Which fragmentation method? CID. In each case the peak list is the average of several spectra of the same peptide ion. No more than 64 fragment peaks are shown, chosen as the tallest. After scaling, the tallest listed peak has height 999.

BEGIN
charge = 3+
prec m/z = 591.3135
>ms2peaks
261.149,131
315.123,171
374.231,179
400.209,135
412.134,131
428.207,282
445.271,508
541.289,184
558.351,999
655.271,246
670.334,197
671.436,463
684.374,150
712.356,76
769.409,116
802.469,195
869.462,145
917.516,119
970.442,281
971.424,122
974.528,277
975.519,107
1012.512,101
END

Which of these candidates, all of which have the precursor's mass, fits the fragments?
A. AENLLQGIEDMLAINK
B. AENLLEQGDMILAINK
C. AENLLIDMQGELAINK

Best fit: B
Count of matched b and y ions: 7 for A, 13 for B and 8 for C.

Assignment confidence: secure
Identified fragments: 261.149 (y2); 315.123 (b3); 374.231 (y3); 400.209 (a4); 428.207 (b4); 445.271 (y4); 541.289 (b5); 558.351 (y5); 670.334 (b6); 671.436 (y6); 802.469 (y7); 917.516 (y8); 970.442 (b9); 974.528 (y9); 975.519 (y9 isotope)